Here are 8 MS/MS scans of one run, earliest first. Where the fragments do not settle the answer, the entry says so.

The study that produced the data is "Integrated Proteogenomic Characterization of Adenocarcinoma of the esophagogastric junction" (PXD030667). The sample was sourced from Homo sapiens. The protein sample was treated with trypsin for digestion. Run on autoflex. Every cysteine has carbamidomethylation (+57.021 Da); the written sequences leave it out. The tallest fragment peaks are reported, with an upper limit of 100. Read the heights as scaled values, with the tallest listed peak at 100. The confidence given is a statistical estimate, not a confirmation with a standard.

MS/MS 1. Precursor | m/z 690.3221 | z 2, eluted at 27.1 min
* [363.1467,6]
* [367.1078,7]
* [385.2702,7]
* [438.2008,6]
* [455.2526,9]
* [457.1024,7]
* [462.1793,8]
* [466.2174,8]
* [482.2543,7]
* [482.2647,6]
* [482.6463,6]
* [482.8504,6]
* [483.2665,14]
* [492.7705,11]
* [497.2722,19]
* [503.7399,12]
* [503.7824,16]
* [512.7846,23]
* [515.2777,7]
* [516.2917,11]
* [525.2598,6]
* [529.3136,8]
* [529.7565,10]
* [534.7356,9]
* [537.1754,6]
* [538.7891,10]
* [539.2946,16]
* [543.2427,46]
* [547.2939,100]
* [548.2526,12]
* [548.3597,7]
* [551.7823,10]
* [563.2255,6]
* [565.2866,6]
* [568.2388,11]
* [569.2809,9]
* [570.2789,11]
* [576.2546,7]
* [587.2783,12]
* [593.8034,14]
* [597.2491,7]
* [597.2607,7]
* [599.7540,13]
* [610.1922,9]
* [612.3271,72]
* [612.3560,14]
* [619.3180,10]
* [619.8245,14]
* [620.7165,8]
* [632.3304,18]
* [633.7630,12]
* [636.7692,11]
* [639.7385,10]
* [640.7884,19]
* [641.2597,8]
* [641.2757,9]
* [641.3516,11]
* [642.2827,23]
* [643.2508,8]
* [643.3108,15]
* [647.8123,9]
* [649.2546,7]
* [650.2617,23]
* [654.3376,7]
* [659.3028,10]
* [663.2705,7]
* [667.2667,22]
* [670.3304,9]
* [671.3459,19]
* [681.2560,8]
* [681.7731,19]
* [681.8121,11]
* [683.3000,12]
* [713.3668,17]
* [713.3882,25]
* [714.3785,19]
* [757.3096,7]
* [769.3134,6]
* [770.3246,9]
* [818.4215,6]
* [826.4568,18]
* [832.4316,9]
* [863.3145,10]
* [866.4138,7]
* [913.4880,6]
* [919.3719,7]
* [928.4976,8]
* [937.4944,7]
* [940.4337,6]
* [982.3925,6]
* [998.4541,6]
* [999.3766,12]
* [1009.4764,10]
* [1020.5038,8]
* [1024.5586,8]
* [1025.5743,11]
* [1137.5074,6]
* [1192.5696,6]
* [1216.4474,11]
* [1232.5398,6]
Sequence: STS(ph)PTLTPSPSPK
Confidence: probable, 90%
Could also be: S(ph)TSPTLTPSPSPK - unlikely, 5%
Annotation (top candidate):
515.28: y5
612.33: y6
713.39: y7
826.46: y8
1024.56: y10
512.78: y10²⁺
667.27: b6
497.27: y5-H2O
455.25: y9-H2O²⁺
503.78: y10-H2O²⁺
547.29: y11-H3PO4²⁺
587.28: y11-H2O²⁺
569.28: b6-H3PO4
649.25: b6-H2O
670.33: b7-H3PO4
681.81: p-NH3²⁺

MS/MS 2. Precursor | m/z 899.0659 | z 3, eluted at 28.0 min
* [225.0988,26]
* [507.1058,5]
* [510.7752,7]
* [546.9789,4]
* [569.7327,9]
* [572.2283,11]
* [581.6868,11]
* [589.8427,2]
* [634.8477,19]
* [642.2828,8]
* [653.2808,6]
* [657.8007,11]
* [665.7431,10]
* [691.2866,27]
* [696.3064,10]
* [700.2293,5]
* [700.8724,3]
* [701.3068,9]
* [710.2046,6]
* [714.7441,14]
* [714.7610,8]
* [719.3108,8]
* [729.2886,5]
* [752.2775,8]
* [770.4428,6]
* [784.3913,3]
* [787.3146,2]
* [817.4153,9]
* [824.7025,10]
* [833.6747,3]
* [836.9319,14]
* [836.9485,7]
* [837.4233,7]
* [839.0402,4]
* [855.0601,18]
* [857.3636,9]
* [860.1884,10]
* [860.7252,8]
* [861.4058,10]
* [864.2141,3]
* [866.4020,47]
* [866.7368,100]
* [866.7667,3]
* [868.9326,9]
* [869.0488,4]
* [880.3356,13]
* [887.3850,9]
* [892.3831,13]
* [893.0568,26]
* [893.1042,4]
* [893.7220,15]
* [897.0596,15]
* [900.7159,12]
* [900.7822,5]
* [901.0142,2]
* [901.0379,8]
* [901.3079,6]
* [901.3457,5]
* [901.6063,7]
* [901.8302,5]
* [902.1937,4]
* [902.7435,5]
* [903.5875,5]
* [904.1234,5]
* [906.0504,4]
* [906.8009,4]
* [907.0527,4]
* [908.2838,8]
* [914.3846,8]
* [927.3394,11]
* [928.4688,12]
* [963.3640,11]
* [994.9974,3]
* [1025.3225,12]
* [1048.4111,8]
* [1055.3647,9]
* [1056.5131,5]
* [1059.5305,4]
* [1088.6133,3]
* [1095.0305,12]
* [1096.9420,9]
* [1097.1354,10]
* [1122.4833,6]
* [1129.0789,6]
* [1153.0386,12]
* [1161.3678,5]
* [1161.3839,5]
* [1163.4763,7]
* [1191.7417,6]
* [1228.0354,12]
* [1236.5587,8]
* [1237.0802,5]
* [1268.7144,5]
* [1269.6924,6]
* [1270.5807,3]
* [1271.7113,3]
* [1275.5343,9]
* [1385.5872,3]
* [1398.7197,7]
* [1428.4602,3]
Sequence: S(ph)HSDSDLSDHHEPICKPGLELNK
Confidence: unlikely, 25%
Could also be: SHS(ph)DSDLSDHHEPICKPGLELNK - unlikely, 20%; SHSDSDLS(ph)DHHEPICKPGLELNK - unlikely, 10%
Annotation (top candidate):
770.44: y7
1268.71: y11
634.85: y11²⁺
1095.03: y19²⁺
1161.38: b10
963.36: b16²⁺
1096.94: b19²⁺
928.47: y16-H2O²⁺
914.38: b16-H3PO4²⁺
866.40: p-H3PO4³⁺
893.06: p-H2O³⁺
866.74: p-H3PO4³⁺ isotope

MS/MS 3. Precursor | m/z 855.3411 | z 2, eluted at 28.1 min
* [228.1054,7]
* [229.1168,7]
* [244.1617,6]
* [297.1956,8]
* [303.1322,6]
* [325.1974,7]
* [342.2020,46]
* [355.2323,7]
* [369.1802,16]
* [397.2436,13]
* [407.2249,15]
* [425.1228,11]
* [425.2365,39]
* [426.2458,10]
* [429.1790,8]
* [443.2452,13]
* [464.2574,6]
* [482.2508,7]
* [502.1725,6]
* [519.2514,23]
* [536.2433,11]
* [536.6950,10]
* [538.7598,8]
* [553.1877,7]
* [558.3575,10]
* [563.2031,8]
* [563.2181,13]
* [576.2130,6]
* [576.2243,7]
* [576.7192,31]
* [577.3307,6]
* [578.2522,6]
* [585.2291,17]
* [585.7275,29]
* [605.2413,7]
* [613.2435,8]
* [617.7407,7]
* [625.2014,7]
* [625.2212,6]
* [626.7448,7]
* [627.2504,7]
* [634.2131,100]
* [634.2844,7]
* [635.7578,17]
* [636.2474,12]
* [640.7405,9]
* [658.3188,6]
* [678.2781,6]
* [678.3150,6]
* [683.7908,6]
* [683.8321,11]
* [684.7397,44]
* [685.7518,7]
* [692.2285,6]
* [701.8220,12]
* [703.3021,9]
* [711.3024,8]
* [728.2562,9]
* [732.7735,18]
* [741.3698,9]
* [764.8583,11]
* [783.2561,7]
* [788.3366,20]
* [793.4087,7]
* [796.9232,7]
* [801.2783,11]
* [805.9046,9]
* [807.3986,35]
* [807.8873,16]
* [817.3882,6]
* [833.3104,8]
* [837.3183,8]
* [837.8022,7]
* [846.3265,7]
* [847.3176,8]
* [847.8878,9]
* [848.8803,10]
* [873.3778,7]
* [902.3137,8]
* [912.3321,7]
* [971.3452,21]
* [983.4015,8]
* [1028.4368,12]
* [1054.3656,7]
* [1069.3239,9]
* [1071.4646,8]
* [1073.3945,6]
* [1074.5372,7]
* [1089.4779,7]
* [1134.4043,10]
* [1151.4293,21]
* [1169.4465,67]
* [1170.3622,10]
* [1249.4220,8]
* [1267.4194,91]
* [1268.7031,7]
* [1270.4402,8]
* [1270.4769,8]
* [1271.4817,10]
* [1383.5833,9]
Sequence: EVLTPTS(ph)TS(ph)DNETR
Confidence: probable, 90%
Could also be: EVLTPTST(ph)S(ph)DNETR - unlikely, 10%
Annotation (top candidate):
519.25: y4
634.28: y5
801.28: y6
902.31: y7
1069.32: y8
1170.36: y9
1267.42: y10
634.21: y10²⁺
684.74: y11²⁺
229.12: b2
342.20: b3
443.25: b4
703.30: y6-H3PO4
783.26: y6-H2O
971.35: y8-H3PO4
536.70: y9-H3PO4²⁺
1169.45: y10-H3PO4
1249.42: y10-H2O
585.23: y10-H3PO4²⁺
625.20: y10-H2O²⁺
1270.48: y11-H3PO4
635.76: y11-H3PO4²⁺
1383.58: y12-H3PO4
732.77: y12-NH3²⁺
425.24: b4-H2O
846.33: p-H2O²⁺
1271.48: y11-H3PO4 isotope

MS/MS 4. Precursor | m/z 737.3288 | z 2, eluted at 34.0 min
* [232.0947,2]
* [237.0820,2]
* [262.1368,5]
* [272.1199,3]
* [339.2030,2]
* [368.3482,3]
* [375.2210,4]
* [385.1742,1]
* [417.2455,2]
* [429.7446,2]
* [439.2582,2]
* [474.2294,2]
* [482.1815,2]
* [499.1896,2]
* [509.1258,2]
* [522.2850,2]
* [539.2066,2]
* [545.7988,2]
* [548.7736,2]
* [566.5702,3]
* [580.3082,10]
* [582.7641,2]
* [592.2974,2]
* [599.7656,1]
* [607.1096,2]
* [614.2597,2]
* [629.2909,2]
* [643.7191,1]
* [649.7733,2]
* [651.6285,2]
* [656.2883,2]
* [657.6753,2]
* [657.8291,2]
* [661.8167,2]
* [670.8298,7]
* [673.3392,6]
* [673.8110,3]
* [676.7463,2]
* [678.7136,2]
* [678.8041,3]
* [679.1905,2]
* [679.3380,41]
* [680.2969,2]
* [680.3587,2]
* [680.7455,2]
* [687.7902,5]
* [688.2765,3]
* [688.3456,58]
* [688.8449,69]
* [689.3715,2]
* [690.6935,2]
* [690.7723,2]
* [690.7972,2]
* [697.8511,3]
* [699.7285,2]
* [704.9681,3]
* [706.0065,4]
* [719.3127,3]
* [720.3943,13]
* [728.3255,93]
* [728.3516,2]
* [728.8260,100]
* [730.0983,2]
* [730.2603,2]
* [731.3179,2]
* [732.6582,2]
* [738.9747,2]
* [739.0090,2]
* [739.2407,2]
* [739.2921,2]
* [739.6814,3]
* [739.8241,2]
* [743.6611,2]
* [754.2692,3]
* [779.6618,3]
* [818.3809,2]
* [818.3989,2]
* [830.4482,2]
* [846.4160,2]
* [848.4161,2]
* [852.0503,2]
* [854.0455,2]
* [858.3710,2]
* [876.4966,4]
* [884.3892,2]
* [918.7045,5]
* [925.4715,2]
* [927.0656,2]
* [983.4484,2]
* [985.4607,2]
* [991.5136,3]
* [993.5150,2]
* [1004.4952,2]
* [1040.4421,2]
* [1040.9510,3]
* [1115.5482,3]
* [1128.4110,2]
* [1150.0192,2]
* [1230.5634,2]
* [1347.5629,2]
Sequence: ESS(ph)VDRPTFLDK
Confidence: confident, 98%
Annotation:
262.14: y2
375.22: y3
522.29: y4
720.39: y6
876.50: y7
991.51: y8
545.80: y9²⁺
629.29: y10²⁺
754.27: b6
429.74: y7-H2O²⁺
580.31: y10-H3PO4²⁺
385.17: b4-H3PO4
656.29: b6-H3PO4
688.35: p-H3PO4²⁺
728.33: p-H2O²⁺
728.83: p-NH3²⁺
688.84: p-H3PO4²⁺ isotope

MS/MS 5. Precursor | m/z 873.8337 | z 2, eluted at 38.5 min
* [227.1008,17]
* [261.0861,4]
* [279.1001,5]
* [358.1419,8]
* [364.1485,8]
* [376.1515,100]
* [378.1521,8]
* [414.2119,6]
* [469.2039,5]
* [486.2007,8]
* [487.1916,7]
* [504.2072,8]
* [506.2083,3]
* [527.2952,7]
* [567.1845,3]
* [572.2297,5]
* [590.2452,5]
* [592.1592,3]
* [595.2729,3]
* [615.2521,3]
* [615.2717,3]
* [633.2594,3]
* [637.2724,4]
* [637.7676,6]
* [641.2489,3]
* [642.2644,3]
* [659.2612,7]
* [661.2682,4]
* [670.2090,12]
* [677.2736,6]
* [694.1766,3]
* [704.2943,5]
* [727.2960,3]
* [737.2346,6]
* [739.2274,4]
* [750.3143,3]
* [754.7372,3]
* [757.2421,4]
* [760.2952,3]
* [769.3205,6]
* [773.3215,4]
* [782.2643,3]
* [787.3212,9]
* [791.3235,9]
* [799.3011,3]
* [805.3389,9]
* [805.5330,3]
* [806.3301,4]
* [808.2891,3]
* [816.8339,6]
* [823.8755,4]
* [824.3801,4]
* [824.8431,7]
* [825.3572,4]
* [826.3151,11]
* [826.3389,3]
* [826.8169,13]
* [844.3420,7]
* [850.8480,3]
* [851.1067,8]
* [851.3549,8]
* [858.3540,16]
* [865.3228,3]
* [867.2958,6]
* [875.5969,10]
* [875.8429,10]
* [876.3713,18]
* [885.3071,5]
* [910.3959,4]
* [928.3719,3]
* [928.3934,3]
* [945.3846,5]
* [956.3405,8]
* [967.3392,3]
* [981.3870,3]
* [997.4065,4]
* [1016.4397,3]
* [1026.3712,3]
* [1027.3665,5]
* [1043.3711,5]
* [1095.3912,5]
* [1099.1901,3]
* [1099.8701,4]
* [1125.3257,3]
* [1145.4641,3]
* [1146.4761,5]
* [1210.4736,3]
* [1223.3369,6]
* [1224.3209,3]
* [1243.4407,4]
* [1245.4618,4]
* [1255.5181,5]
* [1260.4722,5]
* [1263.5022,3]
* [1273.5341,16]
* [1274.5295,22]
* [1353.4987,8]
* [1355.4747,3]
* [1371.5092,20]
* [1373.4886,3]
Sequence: FESPES(ph)QASAEQPEM
Confidence: possible, 50%
Could also be: FES(ph)PESQASAEQPEM - possible, 45%
Annotation (top candidate):
279.10: y2
376.15: y3
504.21: y4
633.26: y5
704.29: y6
791.32: y7
364.15: b3
590.25: b5
757.24: b6
885.31: b7
956.34: b8
1043.37: b9
1243.44: b11
1371.51: b12
261.09: y2-H2O
358.14: y3-H2O
486.20: y4-H2O
487.19: y4-NH3
615.25: y5-H2O
773.32: y7-H2O
844.34: y8-H2O
572.23: b5-H2O
659.26: b6-H3PO4
739.23: b6-H2O
787.32: b7-H3PO4
867.30: b7-H2O
858.35: b8-H3PO4
945.38: b9-H3PO4
1016.44: b10-H3PO4
1145.46: b11-H3PO4
1273.53: b12-H3PO4
1353.50: b12-H2O
824.84: p-H3PO4²⁺
865.32: p-NH3²⁺
227.10: int(PE)
1274.53: b12-H3PO4 isotope

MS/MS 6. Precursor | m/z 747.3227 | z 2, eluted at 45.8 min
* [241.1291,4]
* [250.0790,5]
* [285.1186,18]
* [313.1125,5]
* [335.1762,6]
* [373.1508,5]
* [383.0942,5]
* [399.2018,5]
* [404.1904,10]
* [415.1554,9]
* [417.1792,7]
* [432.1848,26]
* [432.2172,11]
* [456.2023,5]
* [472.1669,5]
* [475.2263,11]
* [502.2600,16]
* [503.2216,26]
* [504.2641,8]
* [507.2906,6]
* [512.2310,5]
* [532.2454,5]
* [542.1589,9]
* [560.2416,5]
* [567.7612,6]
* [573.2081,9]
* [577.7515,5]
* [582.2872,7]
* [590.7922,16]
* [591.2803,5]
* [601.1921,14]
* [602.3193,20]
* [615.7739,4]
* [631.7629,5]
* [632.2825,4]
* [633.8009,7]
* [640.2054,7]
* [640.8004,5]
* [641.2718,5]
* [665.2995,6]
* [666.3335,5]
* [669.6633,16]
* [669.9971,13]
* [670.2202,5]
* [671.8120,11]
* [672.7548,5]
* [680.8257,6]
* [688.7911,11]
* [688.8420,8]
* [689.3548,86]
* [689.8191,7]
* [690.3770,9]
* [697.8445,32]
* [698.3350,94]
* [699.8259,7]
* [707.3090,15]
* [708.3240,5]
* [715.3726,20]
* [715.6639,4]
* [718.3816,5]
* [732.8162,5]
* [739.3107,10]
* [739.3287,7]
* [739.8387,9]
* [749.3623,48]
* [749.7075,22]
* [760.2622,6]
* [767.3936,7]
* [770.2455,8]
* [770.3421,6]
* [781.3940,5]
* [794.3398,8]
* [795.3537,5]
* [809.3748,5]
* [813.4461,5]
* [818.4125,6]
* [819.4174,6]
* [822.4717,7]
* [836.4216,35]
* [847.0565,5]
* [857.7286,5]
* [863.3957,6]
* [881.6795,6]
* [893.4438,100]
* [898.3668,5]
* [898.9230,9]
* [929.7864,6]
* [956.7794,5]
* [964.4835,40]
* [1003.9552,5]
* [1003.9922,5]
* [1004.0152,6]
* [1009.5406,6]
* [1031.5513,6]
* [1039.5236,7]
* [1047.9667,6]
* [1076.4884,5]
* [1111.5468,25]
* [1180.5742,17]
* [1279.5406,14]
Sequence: SQS(ph)FAGFSGLQER
Confidence: probable, 85%
Could also be: S(ph)QSFAGFSGLQER - unlikely, 15%
Annotation (top candidate):
432.22: y3
602.32: y5
689.35: y6
836.42: y7
893.44: y8
964.48: y9
1111.55: y10
383.09: b3
818.41: y7-H2O
1180.57: y11-H3PO4
590.79: y11-H3PO4²⁺
285.12: b3-H3PO4
432.18: b4-H3PO4
503.22: b5-H3PO4
560.24: b6-H3PO4
640.21: b6-H2O
707.31: b7-H3PO4
794.34: b8-H3PO4
698.34: p-H3PO4²⁺
819.42: y7-H2O isotope

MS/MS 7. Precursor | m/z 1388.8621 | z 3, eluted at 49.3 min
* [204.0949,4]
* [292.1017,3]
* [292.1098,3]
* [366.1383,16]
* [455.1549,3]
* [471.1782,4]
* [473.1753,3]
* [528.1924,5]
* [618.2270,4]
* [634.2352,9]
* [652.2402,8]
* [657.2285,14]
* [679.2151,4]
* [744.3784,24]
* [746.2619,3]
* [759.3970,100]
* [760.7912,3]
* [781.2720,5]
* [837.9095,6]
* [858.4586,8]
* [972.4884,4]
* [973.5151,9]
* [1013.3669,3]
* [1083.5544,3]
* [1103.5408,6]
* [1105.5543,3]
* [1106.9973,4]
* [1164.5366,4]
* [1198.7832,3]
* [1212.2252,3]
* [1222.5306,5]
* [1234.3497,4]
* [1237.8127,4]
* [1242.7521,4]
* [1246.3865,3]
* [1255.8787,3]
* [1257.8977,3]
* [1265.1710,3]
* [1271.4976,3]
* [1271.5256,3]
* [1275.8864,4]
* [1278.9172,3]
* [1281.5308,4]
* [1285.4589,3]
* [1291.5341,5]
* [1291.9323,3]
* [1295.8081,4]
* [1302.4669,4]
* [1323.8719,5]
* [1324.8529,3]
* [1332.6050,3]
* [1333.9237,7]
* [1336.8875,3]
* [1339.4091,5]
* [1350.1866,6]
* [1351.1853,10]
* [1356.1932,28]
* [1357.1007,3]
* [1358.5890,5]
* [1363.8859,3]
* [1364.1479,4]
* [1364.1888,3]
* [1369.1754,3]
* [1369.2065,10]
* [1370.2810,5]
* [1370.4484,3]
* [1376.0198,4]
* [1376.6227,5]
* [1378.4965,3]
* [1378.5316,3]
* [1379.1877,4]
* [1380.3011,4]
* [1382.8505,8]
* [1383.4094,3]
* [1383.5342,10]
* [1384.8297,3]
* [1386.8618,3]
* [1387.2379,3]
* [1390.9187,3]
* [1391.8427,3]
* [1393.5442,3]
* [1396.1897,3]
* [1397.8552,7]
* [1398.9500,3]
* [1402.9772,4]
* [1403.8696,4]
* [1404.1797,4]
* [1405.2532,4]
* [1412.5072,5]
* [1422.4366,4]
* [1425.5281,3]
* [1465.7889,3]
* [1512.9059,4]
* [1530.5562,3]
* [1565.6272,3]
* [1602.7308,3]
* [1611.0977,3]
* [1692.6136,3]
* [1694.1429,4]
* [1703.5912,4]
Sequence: EETEYEYS(ph)GS(ph)EEEDDSHGEEGEPSSIMNVPGESTLR
Confidence: likely, 65%
Could also be: EETEYEYS(ph)GSEEEDDS(ph)HGEEGEPSSIMNVPGESTLR - unlikely, 10%; EETEYEYSGS(ph)EEEDDS(ph)HGEEGEPSSIMNVPGESTLR - unlikely, 5%
Annotation (top candidate):
759.40: y7
858.46: y8
972.49: y9
1103.54: y10
744.38: y14²⁺
1107.00: y21²⁺
1164.54: y22²⁺
1611.10: y29²⁺
1692.61: y30²⁺
652.24: b5
781.27: b6
1246.39: b20²⁺
1339.41: b22²⁺
1703.59: b29²⁺
471.18: b4-H2O
634.24: b5-H2O
1013.37: b8-H3PO4
1422.44: b24-H2O²⁺
1356.19: p-H3PO4³⁺
1382.85: p-H2O³⁺

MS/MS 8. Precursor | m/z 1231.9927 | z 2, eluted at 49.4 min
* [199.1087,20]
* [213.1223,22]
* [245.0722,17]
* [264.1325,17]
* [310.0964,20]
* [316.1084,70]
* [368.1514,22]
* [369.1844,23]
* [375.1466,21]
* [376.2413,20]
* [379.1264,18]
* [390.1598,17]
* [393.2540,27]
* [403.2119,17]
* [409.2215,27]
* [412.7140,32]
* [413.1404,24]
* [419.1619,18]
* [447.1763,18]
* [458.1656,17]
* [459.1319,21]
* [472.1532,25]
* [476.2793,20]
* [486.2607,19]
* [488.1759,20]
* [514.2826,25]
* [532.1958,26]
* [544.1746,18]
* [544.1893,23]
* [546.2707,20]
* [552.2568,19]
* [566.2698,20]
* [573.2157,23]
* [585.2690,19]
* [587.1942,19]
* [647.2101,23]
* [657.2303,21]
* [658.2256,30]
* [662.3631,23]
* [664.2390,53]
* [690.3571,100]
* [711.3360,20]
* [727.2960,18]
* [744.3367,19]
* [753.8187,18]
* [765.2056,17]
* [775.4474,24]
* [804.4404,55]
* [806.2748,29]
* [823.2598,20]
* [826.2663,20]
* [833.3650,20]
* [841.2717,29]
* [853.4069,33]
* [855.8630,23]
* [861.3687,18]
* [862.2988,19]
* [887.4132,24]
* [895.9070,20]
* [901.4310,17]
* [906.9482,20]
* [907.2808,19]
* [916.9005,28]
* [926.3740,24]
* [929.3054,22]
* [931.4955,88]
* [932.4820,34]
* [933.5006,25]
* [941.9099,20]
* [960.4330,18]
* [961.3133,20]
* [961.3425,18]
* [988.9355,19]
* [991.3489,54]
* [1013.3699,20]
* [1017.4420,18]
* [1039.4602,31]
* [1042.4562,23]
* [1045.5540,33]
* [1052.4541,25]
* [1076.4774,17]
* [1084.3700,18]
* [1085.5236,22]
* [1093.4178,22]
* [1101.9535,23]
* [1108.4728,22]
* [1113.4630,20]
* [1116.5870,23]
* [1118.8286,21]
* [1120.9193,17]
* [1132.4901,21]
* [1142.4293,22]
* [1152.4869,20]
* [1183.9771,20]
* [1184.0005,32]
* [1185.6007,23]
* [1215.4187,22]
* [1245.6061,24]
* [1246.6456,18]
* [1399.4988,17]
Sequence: KFVEWLQNAEEES(ph)ESEGEEN
Confidence: likely, 80%
Could also be: KFVEWLQNAEEESES(ph)EGEEN - unlikely, 5%
Annotation (top candidate):
664.24: y6
690.36: b5
931.50: b7
1045.55: b8
1116.59: b9
1245.61: b10
245.07: y2-NH3
647.21: y6-NH3
862.30: y8-H3PO4
991.35: y9-H3PO4
486.26: b4-H2O
1052.45: b18-H3PO4²⁺
662.36: a5